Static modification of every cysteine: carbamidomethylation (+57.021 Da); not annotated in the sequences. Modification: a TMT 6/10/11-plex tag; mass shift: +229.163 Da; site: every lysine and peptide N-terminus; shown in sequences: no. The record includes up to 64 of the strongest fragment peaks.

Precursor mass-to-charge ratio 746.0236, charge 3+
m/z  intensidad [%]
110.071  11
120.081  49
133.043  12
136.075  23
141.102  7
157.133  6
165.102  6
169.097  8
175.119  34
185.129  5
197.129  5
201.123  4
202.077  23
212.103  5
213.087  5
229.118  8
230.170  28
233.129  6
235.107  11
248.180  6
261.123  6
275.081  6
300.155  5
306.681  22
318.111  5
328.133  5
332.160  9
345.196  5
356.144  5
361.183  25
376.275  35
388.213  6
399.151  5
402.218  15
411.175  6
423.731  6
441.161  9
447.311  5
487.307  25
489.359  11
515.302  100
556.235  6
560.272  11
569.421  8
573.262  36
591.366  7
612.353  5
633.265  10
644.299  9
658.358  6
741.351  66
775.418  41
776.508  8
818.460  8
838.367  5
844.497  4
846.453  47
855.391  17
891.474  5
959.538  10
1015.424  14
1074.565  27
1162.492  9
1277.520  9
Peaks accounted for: y1 +R = 175.119, y3 +AD = 361.183, y5 +PD = 573.262, y6 +A = 644.299, y7 +P = 741.351, y8 +N = 855.391, y9 +C = 1015.424, y10 +F = 1162.492, y11 +D = 1277.520, b1 +D = 345.196, b2 +G = 402.218, b3 +I = 515.302, b4 +P = 612.353, b5 +Y = 775.418, b6 +A = 846.453, b7 +I = 959.538, b8 +D = 1074.565, y5-NH3 = 556.235, y8-NH3 = 838.367, a3 = 487.307, a6 = 818.460, int PA-CO = 141.102, int AI-CO = 157.133, int PA = 169.097, int AI = 185.129, int ID-CO = 201.123, int NP = 212.103, int PD = 213.087, int ID = 229.118, int PY-CO = 233.129, int YA = 235.107, int PY = 261.123, int CN = 275.081, int AID = 300.155, int PYA = 332.160, int PDAD = 399.151, int PYAID = 560.272, immonium F = 120.081, immonium C(cam) = 133.043, immonium Y = 136.075, intact tag = 230.170
Proposed peptides:
#1 DGIPYAIDFCNPAPDADR (prob. 99%)
Modified residues: only the fixed ones
Theoretical neutral mass: 2235.0469 Da
Precursor mass error: +0.9 ppm
Matched intensity: 77%
Measured neutral mass: 2235.049 Da
Order taken from the database: P14-D15, A16-D17

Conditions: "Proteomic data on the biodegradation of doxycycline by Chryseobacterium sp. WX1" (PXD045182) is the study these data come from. Sample organism: Chryseobacterium sp. P567. Proteins were subjected to digestion with trypsin. MS instrument: Orbitrap Exploris 480 | fragmentation: HCD.